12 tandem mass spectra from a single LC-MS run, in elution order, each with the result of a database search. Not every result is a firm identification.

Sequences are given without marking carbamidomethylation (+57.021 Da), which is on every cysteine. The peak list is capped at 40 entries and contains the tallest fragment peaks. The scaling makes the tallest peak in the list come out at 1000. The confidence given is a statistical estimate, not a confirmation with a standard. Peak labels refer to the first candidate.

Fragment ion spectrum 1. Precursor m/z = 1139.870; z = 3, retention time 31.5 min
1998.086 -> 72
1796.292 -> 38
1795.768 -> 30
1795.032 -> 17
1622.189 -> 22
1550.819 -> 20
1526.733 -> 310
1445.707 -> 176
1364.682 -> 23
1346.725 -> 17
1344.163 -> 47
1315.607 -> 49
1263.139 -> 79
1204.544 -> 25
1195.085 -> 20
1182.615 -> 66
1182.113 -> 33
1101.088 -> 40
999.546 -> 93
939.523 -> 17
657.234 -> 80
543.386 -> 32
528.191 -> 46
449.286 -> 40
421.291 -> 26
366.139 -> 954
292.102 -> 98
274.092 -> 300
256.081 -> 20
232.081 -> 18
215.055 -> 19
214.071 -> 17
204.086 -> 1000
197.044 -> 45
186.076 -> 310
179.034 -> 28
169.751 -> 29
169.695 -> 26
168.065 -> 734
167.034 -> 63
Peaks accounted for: -
Top candidate: not identified

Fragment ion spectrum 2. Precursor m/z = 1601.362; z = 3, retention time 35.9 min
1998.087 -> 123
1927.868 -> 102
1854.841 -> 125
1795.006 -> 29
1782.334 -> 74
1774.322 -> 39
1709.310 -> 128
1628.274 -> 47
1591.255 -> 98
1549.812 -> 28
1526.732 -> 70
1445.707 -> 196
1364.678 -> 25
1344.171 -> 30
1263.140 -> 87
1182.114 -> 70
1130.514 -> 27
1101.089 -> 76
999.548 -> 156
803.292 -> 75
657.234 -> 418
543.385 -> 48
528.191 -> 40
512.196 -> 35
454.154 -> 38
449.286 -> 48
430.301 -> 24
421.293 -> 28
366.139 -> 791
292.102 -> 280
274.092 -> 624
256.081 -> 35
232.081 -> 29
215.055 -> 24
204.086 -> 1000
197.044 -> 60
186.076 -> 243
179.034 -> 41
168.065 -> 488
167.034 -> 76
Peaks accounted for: oxonium HexNAc 204.09, oxonium HexHexNAc 366.14, oxonium NeuAc-H2O 274.09, oxonium HexNAc-2H2O 168.07, oxonium HexHexNAcNeuAc 657.23, oxonium NeuAc 292.10, oxonium HexNAc-H2O 186.08, Y1++ 999.55, Y1 1998.09, Y4++ 1263.14, Y2++ 1101.09, Y3++ 1182.11, b4 449.29, y5 543.39, oxonium Hex2HexNAc 528.19, oxonium HexHexNAcFuc 512.20, Y5++ 1344.17, Y0 1795.01, a4 421.29, y4 430.30
Top candidate: VVLHPN[Glycan:HexNAc5Hex6Fuc1NeuAc3]YSQVDIGLIK (90%)
Modifications: an N-glycan of composition HexNAc5Hex6Fuc1NeuAc3 on N6; Explained intensity: 78%; Bonds covered: 3 of 15

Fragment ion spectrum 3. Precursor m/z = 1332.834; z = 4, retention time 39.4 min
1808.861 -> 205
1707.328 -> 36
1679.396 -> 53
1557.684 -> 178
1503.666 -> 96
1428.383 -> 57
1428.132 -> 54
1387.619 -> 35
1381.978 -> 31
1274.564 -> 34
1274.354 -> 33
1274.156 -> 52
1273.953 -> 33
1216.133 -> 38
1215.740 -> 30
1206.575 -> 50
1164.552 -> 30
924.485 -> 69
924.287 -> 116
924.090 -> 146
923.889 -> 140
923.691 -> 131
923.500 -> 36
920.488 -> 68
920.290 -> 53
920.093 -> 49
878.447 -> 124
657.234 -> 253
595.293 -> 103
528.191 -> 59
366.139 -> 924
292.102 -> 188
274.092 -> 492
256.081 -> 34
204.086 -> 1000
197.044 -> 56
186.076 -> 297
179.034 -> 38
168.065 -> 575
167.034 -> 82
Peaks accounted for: -
Top candidate: unassigned

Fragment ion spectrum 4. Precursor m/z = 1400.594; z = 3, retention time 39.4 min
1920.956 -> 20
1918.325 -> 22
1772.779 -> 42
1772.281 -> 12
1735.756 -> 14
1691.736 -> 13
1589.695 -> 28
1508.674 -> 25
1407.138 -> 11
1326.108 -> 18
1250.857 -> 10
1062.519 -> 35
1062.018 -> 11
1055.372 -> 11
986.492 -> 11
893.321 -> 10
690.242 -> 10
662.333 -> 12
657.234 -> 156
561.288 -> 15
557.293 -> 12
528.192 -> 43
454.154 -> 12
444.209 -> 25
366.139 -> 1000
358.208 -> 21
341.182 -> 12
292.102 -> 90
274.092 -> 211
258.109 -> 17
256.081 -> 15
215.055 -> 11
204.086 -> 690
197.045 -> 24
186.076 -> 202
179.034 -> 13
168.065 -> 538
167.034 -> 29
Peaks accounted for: -
Top candidate: not identified

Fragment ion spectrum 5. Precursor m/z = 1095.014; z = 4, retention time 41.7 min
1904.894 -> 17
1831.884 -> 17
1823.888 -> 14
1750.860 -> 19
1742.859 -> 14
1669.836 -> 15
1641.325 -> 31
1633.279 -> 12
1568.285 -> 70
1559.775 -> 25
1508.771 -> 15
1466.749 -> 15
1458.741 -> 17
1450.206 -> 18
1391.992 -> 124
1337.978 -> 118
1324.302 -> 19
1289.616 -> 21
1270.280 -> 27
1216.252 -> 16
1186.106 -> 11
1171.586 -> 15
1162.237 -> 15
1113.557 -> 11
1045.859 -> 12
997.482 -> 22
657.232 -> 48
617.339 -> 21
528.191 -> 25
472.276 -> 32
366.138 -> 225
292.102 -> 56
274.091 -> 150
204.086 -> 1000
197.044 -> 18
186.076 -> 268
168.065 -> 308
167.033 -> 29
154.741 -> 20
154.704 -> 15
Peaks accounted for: -
Top candidate: unknown

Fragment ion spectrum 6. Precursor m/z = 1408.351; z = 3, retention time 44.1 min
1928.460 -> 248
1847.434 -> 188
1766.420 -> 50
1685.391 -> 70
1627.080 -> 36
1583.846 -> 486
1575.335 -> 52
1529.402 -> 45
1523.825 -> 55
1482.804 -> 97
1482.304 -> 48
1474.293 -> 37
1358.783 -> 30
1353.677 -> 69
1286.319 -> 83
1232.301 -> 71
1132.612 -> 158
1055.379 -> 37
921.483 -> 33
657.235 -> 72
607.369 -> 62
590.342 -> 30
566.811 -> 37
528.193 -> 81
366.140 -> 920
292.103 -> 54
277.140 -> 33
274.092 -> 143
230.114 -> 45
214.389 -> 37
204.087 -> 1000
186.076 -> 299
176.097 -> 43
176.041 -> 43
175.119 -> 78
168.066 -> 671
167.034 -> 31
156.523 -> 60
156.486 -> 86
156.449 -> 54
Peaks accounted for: -
Top candidate: no reliable match

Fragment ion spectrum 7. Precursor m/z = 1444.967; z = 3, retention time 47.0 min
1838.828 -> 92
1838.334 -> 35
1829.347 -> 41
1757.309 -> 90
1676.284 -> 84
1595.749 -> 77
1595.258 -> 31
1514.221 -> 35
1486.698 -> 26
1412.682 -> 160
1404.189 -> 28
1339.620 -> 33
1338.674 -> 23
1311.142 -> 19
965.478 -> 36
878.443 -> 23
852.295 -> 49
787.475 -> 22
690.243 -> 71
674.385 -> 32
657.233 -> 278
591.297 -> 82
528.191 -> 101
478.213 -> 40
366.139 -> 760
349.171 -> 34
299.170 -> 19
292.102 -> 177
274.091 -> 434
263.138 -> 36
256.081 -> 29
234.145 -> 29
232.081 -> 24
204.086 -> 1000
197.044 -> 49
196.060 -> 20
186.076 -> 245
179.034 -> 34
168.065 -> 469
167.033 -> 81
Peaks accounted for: oxonium HexNAc 204.09, oxonium HexHexNAc 366.14, oxonium HexNAc-2H2O 168.07, oxonium NeuAc-H2O 274.09, oxonium HexHexNAcNeuAc 657.23, oxonium HexNAc-H2O 186.08, oxonium NeuAc 292.10, Y1++ 1412.68, oxonium Hex2HexNAc 528.19, Y5++ 1757.31, Y4++ 1676.28, y5 591.30, Y3++ isotope 1595.75, y4 478.21, b2 263.14, y9 965.48, Y2++ 1514.22, y3 349.17, b6 674.39, Y3++ 1595.26, y2 234.15, y8 878.44, b11 1338.67, b7 787.48, Y0++ 1311.14, internal LQG 299.17
Top candidate: VYLQGLIDCYLFGN[Glycan:HexNAc3Hex5NeuAc1]SSTVLEDSK isolated at M+1 (90%)
Modifications: an N-glycan of composition HexNAc3Hex5NeuAc1 on N14; Explained intensity: 88%; Bonds covered: 10 of 22

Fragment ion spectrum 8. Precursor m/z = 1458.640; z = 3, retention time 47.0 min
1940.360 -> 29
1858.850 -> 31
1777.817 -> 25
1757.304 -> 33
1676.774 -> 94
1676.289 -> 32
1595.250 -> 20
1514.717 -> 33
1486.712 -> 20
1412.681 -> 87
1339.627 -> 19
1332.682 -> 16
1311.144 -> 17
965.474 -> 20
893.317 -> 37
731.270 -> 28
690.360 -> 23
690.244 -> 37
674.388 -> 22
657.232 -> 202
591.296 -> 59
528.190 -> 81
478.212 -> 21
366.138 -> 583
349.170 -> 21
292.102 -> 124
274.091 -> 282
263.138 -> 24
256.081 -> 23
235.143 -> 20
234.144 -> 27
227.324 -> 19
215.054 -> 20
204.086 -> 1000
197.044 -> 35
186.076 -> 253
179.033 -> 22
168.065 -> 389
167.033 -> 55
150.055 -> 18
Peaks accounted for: oxonium HexNAc 204.09, oxonium HexHexNAc 366.14, oxonium HexNAc-2H2O 168.07, oxonium NeuAc-H2O 274.09, oxonium HexNAc-H2O 186.08, oxonium HexHexNAcNeuAc 657.23, oxonium NeuAc 292.10, Y1++ 1412.68, oxonium Hex2HexNAc 528.19, y5 591.30, Y5++ 1757.30, y2 234.14, b2 263.14, y6 690.36, b6 674.39, y3 349.17, y4 478.21, y9 965.47, Y3++ 1595.25, a2 235.14, Y0++ 1311.14
Top candidate: VYLQGLIDCYLFGN[Glycan:HexNAc4Hex4NeuAc1]SSTVLEDSK isolated at M+1 (90%)
Modifications: an N-glycan of composition HexNAc4Hex4NeuAc1 on N14; Explained intensity: 85%; Bonds covered: 8 of 22

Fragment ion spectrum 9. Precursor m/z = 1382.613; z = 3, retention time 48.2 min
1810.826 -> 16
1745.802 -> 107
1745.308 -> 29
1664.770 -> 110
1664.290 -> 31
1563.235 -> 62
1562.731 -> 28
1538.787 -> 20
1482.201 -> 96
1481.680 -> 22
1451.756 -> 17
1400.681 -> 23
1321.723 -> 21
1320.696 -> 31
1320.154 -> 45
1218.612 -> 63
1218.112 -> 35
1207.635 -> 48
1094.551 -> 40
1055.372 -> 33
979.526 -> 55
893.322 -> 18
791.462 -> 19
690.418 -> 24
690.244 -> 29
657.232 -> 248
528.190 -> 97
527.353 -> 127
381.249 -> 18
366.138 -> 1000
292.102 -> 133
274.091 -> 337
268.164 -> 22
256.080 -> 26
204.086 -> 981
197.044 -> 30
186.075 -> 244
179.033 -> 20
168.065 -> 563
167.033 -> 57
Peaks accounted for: oxonium HexHexNAc 366.14, oxonium HexNAc 204.09, oxonium HexNAc-2H2O 168.07, oxonium NeuAc-H2O 274.09, oxonium HexHexNAcNeuAc 657.23, oxonium HexNAc-H2O 186.08, oxonium NeuAc 292.10, y5 527.35, oxonium Hex2HexNAc 528.19, Y1++ isotope 1218.61, Y5++ isotope 1563.24, y9 979.53, y11 1207.64, y10 1094.55, Y1++ 1218.11, Y5++ 1562.73, y6 690.42, Y3++ 1400.68, internal PGI 268.16, y14 1538.79, y7 791.46, internal PGII 381.25, y13 1451.76
Top candidate: AFITN[Glycan:HexNAc4Hex5NeuAc1]FSMIIDGMTYPGIIK (90%)
Modifications: an N-glycan of composition HexNAc4Hex5NeuAc1 on N5; Explained intensity: 85%; Bonds covered: 8 of 19

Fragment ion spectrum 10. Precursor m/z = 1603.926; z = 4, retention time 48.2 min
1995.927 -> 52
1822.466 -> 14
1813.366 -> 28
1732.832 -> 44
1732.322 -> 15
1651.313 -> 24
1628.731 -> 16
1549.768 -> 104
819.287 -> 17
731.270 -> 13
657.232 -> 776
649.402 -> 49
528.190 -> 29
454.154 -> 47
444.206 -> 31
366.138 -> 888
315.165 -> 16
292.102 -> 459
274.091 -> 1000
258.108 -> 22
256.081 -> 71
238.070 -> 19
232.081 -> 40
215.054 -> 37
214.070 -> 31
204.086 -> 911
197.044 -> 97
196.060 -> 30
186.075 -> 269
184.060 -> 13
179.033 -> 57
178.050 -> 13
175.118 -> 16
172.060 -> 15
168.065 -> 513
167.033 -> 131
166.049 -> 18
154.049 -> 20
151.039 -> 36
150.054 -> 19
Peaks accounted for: -
Top candidate: no peptide assigned

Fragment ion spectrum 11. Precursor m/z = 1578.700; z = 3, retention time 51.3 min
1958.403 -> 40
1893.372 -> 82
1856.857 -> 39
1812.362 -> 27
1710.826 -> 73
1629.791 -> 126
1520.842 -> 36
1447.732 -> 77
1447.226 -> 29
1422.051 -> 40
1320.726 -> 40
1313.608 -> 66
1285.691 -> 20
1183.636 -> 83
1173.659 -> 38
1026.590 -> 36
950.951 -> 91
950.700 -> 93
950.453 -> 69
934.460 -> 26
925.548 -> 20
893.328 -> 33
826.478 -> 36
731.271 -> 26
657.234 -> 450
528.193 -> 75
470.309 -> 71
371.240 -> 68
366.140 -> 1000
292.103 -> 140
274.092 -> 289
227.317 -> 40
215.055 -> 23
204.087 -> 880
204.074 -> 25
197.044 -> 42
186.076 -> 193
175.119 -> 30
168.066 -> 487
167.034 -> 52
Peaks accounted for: oxonium HexHexNAc 366.14, oxonium HexNAc 204.09, oxonium HexNAc-2H2O 168.07, oxonium HexHexNAcNeuAc 657.23, oxonium NeuAc-H2O 274.09, oxonium HexNAc-H2O 186.08, oxonium NeuAc 292.10, Y1++ 1183.64, Y4++ isotope 1447.73, oxonium Hex2HexNAc 528.19, y4 470.31, y3 371.24, y11 1320.73, y10 1173.66, y13 1520.84, y7 826.48, y9 1026.59, y1 175.12, Y4++ 1447.23, y8 925.55
Top candidate: VSN[Glycan:HexNAc5Hex6NeuAc2]QTLSLFFTVLQDVPVR isolated at M+1 (90%)
Modifications: an N-glycan of composition HexNAc5Hex6NeuAc2 on N3; Explained intensity: 80%; Bonds covered: 9 of 18

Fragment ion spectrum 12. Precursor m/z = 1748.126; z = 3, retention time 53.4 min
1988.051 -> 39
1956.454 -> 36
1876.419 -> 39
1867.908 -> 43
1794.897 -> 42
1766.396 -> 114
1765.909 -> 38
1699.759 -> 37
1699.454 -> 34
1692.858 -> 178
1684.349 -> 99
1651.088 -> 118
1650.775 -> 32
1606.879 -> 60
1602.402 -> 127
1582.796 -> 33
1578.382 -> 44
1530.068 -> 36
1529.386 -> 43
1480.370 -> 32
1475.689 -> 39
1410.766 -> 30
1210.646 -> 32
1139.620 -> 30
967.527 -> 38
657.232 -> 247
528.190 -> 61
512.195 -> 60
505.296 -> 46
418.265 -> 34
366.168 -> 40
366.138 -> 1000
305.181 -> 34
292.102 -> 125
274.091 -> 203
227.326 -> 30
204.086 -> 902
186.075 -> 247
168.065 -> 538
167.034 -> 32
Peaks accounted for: oxonium HexHexNAc 366.14, oxonium HexNAc 204.09, oxonium HexNAc-2H2O 168.07, oxonium HexNAc-H2O 186.08, oxonium HexHexNAcNeuAc 657.23, oxonium NeuAc-H2O 274.09, Y1++ 1692.86, oxonium NeuAc 292.10, oxonium Hex2HexNAc 528.19, oxonium HexHexNAcFuc 512.20, y16 1606.88, y5 505.30, y19 1988.05, y9 967.53, Y4++ 1956.45, y3 305.18, y4 418.27, y12 1210.65, y11 1139.62, y14 1410.77
Top candidate: QLAHQSN[Glycan:HexNAc4Hex5Fuc1NeuAc1]STNIFFSPVSIATAFAMLSLGTK isolated at M+1 (90%)
Modifications: an N-glycan of composition HexNAc4Hex5Fuc1NeuAc1 on N7; Explained intensity: 79%; Bonds covered: 9 of 29

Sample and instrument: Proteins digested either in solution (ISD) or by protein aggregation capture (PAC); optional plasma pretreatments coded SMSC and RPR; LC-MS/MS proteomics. The proteins were cleaved with trypsin. Fragmented by HCD.